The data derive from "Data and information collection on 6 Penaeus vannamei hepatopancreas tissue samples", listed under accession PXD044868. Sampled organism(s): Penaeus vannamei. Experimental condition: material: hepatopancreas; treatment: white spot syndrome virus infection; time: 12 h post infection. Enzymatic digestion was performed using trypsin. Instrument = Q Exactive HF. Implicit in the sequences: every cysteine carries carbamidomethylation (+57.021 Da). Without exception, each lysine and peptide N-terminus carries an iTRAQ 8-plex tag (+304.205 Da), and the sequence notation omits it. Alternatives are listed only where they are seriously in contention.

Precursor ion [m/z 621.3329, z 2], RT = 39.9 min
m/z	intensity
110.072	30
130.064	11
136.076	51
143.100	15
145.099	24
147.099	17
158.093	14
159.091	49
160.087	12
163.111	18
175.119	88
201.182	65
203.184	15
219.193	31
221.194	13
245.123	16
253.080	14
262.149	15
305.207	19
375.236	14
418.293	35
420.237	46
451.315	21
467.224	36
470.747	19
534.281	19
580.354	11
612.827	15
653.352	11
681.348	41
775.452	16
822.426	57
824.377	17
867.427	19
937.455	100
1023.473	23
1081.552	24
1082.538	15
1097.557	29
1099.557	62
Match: DNFWISR
ID confidence: 0.99
Mods: only the fixed ones
Theoretical neutral mass: 1240.6507 Da
Mass error: +0.4 ppm
Intensity explained: 35%
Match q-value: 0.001
Protein's organism: Penaeus vannamei
Measured neutral mass: 1240.651 Da
Order taken from the database: none
Explained peaks:
y1+ 175.119
y2+ 262.149
y3+ 375.236
y6+ 822.426
b1+ 420.237
b2+ 534.281
b3+ 681.348
b4+ 867.427
y1-NH3+ 158.093
y2-NH3+ 245.123
a3+ 653.352
prec-NH3++ 612.827
immonium W 159.091